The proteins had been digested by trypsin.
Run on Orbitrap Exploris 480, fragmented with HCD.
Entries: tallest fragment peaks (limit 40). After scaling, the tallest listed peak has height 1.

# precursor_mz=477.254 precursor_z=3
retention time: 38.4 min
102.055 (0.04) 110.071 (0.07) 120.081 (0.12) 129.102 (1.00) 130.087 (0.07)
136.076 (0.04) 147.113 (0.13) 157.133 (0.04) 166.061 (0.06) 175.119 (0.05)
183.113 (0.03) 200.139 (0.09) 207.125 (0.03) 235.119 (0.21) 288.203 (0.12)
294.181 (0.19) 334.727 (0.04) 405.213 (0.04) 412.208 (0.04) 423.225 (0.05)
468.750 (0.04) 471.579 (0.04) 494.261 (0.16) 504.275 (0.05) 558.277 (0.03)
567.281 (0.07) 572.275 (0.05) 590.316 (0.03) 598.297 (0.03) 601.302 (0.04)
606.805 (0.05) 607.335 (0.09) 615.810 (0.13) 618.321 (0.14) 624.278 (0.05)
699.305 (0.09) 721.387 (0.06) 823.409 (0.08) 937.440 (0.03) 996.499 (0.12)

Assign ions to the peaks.
y1 at 147.113; y2 at 294.181; y3 at 423.225; y4 at 494.261; y6 at 721.387; y9 at 996.499; y10^2+ at 567.281; y11^2+ at 615.810; b2 at 200.139; b8 at 823.409; b8^2+ at 412.208; b9^2+ at 468.750; y1-H2O at 129.102; y1-NH3 at 130.087; y3-H2O at 405.213; y5-NH3 at 590.316; y10-H2O^2+ at 558.277; y11-H2O^2+ at 606.805; b2-NH3 at 183.113; precursor-NH3^3+ at 471.579; internal PH-CO at 207.125; internal PH at 235.119; internal PHSSTN at 624.278; imm. E at 102.055; imm. H at 110.071; imm. F at 120.081

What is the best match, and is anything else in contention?
AKPHSSTNLAEFK (99%)

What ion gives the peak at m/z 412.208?
m/z 412.208 represents b8^2+, namely the first 8 residues (AKPHSSTN), charge 2+.

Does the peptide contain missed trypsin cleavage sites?
No missed cleavages.

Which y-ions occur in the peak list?
y1, y2, y3, y4, y6, y9, y10 and y11.

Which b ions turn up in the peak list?
b2, b8 and b9.